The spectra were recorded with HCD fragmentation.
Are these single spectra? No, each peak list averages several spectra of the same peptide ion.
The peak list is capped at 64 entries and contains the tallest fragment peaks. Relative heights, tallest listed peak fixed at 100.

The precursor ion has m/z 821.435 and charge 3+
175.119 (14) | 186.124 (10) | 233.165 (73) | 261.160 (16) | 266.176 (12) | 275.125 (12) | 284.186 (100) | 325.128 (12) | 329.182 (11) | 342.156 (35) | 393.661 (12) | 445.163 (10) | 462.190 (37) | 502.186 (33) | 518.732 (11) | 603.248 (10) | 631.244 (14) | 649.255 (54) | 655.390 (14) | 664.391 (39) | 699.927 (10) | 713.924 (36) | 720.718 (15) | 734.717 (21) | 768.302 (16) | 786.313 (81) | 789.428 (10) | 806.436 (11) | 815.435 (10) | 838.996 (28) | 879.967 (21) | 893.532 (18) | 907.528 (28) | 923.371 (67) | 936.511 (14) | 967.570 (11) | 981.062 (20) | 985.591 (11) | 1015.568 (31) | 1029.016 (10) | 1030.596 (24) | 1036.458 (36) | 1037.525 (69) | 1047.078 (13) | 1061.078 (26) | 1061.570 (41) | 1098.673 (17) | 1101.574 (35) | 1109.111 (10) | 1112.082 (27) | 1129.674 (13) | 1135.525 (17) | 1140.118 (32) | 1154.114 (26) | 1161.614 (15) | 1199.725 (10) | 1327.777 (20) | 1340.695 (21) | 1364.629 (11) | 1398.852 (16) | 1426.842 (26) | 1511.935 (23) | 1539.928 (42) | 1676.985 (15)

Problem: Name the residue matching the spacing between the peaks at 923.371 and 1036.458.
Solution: The gap comes to 113.087. The residue that fits is leucine or isoleucine (L/I), residue mass 113.084.

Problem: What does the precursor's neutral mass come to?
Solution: A neutral mass of 2461.283 Da follows from (m/z − 1.00728) × 3.

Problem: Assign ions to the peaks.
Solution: 186.12 b3-H2O++; 233.17 a2; 261.16 b2; 275.13 internal-HH; 325.13 y4++; 329.18 internal-TQV; 342.16 y2; 393.66 y5++; 445.16 internal-HFC[Carbamidomethyl]; 462.19 y6++; 502.19 y3; 518.73 y7++; 631.24 y4-H2O; 649.26 y4; 655.39 b11-H2O++; 664.39 b11++; 713.92 b12++; 734.72 y17+++; 786.31 y5; 815.44 parent-H2O+++; 839.00 b14++; 907.53 b15++; 923.37 y6; 967.57 b8-H2O; 981.06 b16++; 985.59 b8; 1029.02 y16-NH3++; 1036.46 y7; 1037.53 y16++; 1061.08 b17++; 1061.57 b17++ isotope; 1098.67 b9; 1101.57 y17++; 1135.53 y8; 1154.11 b18++; 1199.73 b10; 1327.78 b11; 1364.63 y10; 1398.85 a12; 1426.84 b12; 1511.94 a13; 1539.93 b13; 1676.99 b14

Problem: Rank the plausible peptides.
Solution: FIKPTRELITQVIHHFC[Carbamidomethyl]WH, 99%